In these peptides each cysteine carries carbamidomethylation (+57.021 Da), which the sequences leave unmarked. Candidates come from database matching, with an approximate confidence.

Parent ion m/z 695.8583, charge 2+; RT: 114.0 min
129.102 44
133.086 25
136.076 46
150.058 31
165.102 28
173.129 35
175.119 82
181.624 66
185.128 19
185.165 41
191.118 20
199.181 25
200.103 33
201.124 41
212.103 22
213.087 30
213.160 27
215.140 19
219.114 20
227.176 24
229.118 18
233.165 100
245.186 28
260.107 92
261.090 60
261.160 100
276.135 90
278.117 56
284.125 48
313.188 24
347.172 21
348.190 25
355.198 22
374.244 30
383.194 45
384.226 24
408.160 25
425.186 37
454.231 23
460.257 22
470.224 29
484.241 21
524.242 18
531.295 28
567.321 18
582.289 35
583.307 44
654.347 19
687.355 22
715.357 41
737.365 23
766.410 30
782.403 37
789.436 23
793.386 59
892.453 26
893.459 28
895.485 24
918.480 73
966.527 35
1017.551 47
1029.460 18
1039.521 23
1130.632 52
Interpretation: LSPDAVAQLAFQM, confident
Calculated monoisotopic mass: 1389.6962 Da
Error: +4.2 ppm
Intensity explained: 35%
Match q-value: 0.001
Observed mass: 1389.702 Da
Specificity: one end was not made by the enzyme
Stretches of unproven order: L1-S2, P3-A5
Interpreted peaks: 260.107 [y2-H2O] | 261.090 [y2-NH3] | 278.117 [y2] | 284.125 [internal-PDA] | 383.194 [internal-PDAV] | 583.307 [b6] | 201.124 [b2] | 782.403 [b8] | 425.186 [y3] | 173.129 [a2] | 966.527 [b10] | 582.289 [internal-PDAVAQ] | 150.058 [y1] | 408.160 [y3-NH3] | 313.188 [internal-AQL] | 384.226 [internal-AQLA] | 895.485 [b9] | 454.231 [internal-PDAVA] | 737.365 [y6] | 460.257 [internal-QLAF] | 347.172 [internal-AFQ] | 484.241 [b5] | 654.347 [b7]

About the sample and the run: Species sampled: Cricetulus griseus. Sample details: strain: CHO-K1GS (non-antibody producing); material: cell pellet; medium: CD FortiCHO with 4 mM L-glutamine; treatment: cycloheximide before harvest; dose: 100 µg/ml for 5 min; time: 96 h (exponential phase). Digestion was done with trypsin. Fragmentation by HCD; spectra measured on Orbitrap Eclipse.